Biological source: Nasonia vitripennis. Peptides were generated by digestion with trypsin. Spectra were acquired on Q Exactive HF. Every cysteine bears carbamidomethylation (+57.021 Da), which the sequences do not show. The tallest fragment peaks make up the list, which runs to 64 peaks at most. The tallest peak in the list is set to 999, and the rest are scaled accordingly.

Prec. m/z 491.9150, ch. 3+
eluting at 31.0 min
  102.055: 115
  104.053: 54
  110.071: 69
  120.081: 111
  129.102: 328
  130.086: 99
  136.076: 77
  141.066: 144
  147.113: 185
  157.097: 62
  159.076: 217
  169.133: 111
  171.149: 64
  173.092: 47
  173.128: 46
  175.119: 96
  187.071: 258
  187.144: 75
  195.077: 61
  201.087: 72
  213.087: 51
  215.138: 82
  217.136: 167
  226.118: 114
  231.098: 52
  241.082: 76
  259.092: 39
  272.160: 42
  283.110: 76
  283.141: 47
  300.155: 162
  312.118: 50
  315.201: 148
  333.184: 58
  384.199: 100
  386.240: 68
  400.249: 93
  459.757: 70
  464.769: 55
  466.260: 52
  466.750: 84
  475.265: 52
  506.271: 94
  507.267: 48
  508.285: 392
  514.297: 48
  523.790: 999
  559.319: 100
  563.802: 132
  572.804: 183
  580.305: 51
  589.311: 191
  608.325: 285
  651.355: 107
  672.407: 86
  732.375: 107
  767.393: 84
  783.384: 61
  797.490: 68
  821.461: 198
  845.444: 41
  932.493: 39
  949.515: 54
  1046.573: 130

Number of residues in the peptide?
Residue count: 13.

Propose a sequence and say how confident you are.
EEAESEVAALNRR, secure, 99%

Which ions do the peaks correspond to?
y1 175.119; y7^2+ 400.249; y8^2+ 464.769; y9^2+ 508.285; y10^2+ 572.804; y11^2+ 608.325; b2 259.092; y10-H2O^2+ 563.802; b2-H2O 241.082; b3-H2O 312.118; a1 102.055; a2 231.098; EVA internal 300.155

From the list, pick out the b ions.
b2.

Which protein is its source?
Tropomyosin 1 (A0A7M7TD26), residues 46 to 58; it is shared, with other genes numbering 10.